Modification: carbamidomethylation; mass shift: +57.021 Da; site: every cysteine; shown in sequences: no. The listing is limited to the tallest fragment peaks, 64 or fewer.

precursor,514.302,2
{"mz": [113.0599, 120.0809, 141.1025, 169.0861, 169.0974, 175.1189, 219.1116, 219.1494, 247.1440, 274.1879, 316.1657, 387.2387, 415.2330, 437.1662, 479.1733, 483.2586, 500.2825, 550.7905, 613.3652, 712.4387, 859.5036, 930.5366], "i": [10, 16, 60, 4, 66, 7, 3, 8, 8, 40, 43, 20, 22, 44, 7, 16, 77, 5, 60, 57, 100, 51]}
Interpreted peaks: 175.1189 -> y1; 274.1879 -> y2; 500.2825 -> y4; 613.3652 -> y5; 712.4387 -> y6; 859.5036 -> y7; 930.5366 -> y8; 169.0974 -> b2; 316.1657 -> b3; 415.2330 -> b4; 483.2586 -> y4-NH3; 141.1025 -> a2; 387.2387 -> a4; 219.1116 -> AF internal; 219.1494 -> FV-CO internal; 247.1440 -> FV internal; 120.0809 -> imm(F)
Potential peptides: {"PAFVIPEVR": "99%"}
PTMs: none
Molecular formula: C49H78N12O12
Source protein: Regulator of G-protein signaling 3 (RGS3, P49796)
Protein positions: 852-860
Order not fixed by the main ion series: P6-E7

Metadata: The sample derives from Homo sapiens. The proteins underwent trypsin digestion. Fragmentation technique: HCD.